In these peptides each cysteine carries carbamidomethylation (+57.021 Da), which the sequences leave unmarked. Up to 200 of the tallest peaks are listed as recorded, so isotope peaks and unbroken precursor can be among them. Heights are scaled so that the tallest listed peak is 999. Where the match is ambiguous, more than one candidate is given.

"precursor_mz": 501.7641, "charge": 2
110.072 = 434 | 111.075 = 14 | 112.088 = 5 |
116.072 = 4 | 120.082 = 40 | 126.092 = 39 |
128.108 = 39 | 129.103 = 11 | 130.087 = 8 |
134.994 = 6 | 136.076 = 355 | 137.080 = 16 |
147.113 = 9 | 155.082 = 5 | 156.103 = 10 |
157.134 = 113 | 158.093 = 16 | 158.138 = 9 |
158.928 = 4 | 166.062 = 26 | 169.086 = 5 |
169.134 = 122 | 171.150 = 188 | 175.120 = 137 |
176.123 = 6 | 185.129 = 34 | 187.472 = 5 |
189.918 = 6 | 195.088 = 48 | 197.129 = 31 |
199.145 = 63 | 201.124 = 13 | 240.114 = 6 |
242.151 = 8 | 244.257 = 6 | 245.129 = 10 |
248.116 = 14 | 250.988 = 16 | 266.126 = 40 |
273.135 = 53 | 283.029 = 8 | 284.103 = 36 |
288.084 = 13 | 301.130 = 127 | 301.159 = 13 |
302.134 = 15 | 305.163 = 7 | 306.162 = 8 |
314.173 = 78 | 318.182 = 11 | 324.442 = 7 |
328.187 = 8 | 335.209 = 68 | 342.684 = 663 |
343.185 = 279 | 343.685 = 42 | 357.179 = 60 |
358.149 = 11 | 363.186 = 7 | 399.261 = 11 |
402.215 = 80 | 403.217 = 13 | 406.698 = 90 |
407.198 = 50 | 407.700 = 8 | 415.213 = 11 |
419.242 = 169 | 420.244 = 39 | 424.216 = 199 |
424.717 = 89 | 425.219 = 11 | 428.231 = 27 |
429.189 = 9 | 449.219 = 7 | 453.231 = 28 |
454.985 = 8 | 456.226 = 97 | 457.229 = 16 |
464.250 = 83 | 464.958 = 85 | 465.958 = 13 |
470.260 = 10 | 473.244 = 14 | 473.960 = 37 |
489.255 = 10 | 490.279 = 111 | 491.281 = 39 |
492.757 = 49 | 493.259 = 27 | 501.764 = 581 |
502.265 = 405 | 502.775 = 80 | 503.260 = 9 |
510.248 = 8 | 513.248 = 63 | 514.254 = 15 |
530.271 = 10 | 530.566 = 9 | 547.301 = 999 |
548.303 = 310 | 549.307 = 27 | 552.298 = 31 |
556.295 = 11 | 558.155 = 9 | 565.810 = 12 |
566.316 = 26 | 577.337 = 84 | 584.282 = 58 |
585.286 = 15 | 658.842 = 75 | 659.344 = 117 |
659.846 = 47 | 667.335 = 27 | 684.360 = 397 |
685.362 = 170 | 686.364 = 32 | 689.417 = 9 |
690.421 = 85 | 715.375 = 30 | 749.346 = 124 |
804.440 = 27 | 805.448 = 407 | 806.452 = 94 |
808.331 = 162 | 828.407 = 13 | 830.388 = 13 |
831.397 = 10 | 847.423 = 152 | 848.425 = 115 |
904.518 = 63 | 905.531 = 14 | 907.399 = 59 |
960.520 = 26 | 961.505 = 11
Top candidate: [+42.0106]-LYHGAPFR, 0.99
Precursor mass error: +5.3 ppm
Share of listed intensity explained: 68%
Order not shown by the fragments: P6-F7
Peak assignments:
110.072 imm. H
111.075 imm. H iso1
112.088 imm. R-NH3
120.082 imm. F
128.108 a1+
136.076 imm. Y
137.080 imm. Y iso1
156.103 b1+
158.093 y1-NH3+
175.120 y1+
176.123 y1+ iso1
195.088 internal HG
245.129 internal PF
266.126 internal HGA
273.135 internal YH-CO
301.130 internal YH
301.159 b2-H2O+
302.134 internal YH iso1
305.163 y2-NH3+
342.684 y6++
343.185 y6++ iso1
343.685 y6++ iso2
402.215 y3-NH3+
403.217 y3-NH3+ iso1
419.242 y3+
420.244 y3+ iso1
424.216 y7++
424.717 y7++ iso1
425.219 y7++ iso2
428.231 a3+
429.189 internal YHGA
456.226 b3+
457.229 b3+ iso1
490.279 y4+
491.281 y4+ iso1
492.757 prec-H2O++
493.259 prec-H2O++ iso1
501.764 prec++
502.265 prec++ iso1
513.248 b4+
514.254 b4+ iso1
530.271 y5-NH3+
547.301 y5+
548.303 y5+ iso1
549.307 y5+ iso2
584.282 b5+
585.286 b5+ iso1
667.335 y6-NH3+
684.360 y6+
685.362 y6+ iso1
686.364 y6+ iso2
828.407 b7+
847.423 y7+
848.425 y7+ iso1

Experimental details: Taxon: Homo sapiens. Enzyme used for proteolysis: trypsin. The fragments were produced by HCD.